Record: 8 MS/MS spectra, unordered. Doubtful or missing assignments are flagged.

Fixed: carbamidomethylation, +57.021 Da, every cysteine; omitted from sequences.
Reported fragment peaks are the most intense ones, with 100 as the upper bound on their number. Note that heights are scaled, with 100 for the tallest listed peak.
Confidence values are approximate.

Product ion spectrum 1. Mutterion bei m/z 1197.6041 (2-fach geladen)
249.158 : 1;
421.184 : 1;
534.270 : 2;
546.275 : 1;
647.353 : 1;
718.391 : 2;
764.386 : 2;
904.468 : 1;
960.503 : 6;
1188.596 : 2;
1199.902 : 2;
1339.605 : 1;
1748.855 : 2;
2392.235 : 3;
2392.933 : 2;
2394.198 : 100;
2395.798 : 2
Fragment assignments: 2394.198 prec, 960.503 y8, 718.391 b6, 534.270 b4, 764.386 y6, 1188.596 prec-H2O(2+), 546.275 y4, 647.353 b5, 421.184 b3, 904.468 b7
Peptide call: AWYLIAWENSSIPVAFSHFR
P(correct): 0.90
Other possibilities: none in contention
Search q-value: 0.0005
Taxon: Mus musculus
Residues the ladder does not order: A1-Y3, E8-I12, P13-V14, A15-F16, S17-R20

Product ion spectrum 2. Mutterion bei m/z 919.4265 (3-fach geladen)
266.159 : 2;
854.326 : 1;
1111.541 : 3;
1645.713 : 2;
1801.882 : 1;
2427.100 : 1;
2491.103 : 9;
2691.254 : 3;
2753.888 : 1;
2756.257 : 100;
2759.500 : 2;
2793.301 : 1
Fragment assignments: 2756.257 prec, 2491.103 y20, 1111.541 b9, 1645.713 y13, 266.159 b2, 1801.882 b15, 2427.100 y20-CH4SO, 854.326 y6
Peptide call: HKPFVSHFMPVM[Oxidation]FSLTWDM[Oxidation]ACR
P(correct): 0.60
Other possibilities: none in contention

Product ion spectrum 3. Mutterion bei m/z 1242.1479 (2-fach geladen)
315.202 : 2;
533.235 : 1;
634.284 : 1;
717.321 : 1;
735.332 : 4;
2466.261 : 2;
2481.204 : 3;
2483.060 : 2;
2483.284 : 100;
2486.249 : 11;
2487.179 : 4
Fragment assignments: 2483.284 prec, 735.332 b7, 315.202 y3, 717.321 b7-H2O, 533.235 b5, 634.284 b6
Peptide call: M[Oxidation]QGSITTPGSIALAQAQAQAQVPAK
P(correct): 0.60
Other possibilities: none in contention

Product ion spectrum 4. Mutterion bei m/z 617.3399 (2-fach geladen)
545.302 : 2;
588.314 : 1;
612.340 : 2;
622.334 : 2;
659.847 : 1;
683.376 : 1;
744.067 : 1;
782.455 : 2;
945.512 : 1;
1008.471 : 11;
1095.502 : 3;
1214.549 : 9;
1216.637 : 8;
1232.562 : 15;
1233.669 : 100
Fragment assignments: 1233.669 prec, 622.334 y5, 782.455 b7, 612.340 b5, 683.376 b6, 945.512 b8
Peptide call: RNVIEAVYNR
P(correct): 0.90
Other possibilities: none in contention
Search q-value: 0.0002
Taxon: Mus musculus
Residues the ladder does not order: R1-E5, N9-R10

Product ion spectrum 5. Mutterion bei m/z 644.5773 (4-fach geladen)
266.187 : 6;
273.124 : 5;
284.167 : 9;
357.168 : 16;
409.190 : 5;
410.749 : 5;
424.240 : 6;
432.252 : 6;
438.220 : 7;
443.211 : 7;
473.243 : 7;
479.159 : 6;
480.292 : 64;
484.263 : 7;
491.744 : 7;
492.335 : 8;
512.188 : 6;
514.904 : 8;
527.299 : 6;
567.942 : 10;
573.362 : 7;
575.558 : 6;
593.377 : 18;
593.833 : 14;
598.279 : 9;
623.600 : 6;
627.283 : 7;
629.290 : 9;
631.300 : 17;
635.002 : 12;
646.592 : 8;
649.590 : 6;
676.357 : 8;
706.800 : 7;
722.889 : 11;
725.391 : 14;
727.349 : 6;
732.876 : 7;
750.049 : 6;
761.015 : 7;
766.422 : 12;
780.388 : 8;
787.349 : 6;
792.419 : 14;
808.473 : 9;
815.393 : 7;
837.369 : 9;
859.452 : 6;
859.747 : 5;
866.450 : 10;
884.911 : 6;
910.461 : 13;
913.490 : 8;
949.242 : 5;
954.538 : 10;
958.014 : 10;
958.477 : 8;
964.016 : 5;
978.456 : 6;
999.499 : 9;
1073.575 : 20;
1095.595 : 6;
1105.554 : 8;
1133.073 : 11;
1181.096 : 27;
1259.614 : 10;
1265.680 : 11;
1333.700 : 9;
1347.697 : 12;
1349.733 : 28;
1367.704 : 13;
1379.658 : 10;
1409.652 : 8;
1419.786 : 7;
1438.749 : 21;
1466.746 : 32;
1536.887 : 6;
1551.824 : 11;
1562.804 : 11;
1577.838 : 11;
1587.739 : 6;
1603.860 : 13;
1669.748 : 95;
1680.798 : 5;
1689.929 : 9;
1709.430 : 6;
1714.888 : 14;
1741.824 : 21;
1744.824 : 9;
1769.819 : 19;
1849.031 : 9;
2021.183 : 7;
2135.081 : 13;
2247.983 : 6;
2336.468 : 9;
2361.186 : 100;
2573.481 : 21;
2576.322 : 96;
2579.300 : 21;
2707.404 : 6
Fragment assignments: 2361.186 y20, 480.292 y4, 1181.096 y20(2+), 1438.749 y12, 593.377 y5, 1714.888 y14, 1367.704 y11, 2135.081 y18, 1551.824 y13, 954.538 y8, 958.014 y16(2+), 284.167 y2, 884.911 b15(2+)
Peptide call: DVPEGYSLYLAHEFFDVLPVHK
P(correct): 0.99
Other possibilities: none in contention
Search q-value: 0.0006
Taxon: Mus musculus
Residues the ladder does not order: D1-V2, P3-E4, G5-Y6, S7-L8, H12-F14, D16-V17, P19-V20, H21-K22

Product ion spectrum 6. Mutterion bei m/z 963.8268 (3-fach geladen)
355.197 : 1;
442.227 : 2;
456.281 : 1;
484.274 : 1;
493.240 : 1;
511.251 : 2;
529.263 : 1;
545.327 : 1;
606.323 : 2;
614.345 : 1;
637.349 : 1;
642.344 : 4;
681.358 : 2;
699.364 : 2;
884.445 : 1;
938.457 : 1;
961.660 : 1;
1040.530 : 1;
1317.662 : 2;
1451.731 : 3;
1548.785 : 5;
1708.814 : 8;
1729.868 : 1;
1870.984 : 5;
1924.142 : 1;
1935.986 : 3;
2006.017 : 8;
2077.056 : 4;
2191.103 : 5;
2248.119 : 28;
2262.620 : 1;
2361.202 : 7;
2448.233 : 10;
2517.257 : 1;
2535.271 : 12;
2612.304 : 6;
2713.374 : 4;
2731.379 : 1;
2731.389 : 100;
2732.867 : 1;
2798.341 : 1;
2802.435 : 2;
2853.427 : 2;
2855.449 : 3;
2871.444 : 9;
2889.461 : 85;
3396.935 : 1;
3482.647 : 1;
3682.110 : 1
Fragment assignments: 2731.389 y26, 2889.461 prec, 2248.119 y21, 2535.271 y24, 2448.233 y23, 1708.814 y15, 2006.017 y18, 2361.202 y22, 1870.984 y17-CH4SO, 1548.785 y14, 2191.103 y20, 2713.374 y26-H2O, 2077.056 y19, 642.344 b7, 1451.731 y13, 442.227 b5, 2802.435 y27, 681.358 b8-H2O, 1317.662 y25(2+), 511.251 b6-H2O, 699.364 b8, 493.240 internal-FTFP, 355.197 b4, 938.457 b11-NH3, 545.327 y5, 2517.257 y24-H2O, 614.345 a7, 529.263 b6, 484.274 internal-PVSSI, 884.445 b10
Peptide call: SAPVSSIGNAALLCPHGGLM[Oxidation]FTFPSLTK
P(correct): 0.99
Other possibilities: none in contention
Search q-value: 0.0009
Taxon: Mus musculus
Residues the ladder does not order: A11-L13, H16-F23, P24-K28

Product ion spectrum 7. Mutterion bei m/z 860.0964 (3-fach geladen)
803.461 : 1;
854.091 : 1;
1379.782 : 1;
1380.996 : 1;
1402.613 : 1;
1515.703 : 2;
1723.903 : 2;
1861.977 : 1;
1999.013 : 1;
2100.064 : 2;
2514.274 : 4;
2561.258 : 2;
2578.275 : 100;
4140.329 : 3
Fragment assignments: 2578.275 prec, 2100.064 y17, 1515.703 b12, 1861.977 y15, 803.461 y7, 1999.013 y16, 854.091 prec-H2O(3+), 1402.613 b11
Peptide call: DSYLTHCFLQHLM[Oxidation]LVLSSLER
P(correct): 0.90
Other possibilities: none in contention
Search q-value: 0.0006
Taxon: Mus musculus
Residues the ladder does not order: D1-L4, C7-H11, M13-L14, V15-R21

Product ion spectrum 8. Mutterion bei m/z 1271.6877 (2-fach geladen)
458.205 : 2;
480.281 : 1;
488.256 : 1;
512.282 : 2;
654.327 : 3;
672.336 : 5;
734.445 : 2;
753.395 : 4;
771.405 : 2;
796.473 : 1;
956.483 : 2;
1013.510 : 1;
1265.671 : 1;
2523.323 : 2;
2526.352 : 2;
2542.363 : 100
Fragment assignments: 2542.363 prec, 672.336 b6, 753.395 b7-H2O, 654.327 b6-H2O, 771.405 b7, 956.483 b9, 512.282 y4, 458.205 b4, 1013.510 b10
Peptide call: [Acetyl]-AALCLTVNAGNPPLEALLAVEHVK
P(correct): 0.90
Other possibilities: none in contention
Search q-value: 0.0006
Taxon: Mus musculus
Residues the ladder does not order: A1-C4, L5-T6, N8-A9, N11-V20, E21-K24

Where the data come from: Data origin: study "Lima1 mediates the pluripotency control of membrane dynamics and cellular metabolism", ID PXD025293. The origin of the sample is Mus musculus. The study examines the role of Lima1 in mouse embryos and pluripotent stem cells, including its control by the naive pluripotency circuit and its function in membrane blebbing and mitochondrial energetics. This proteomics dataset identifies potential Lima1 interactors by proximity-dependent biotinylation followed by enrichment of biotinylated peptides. The proteins had been digested by trypsin. Instrument used: timsTOF Pro. The peak lists were processed by MaxQuant, which moves fragments of known charge to their 1+ m/z.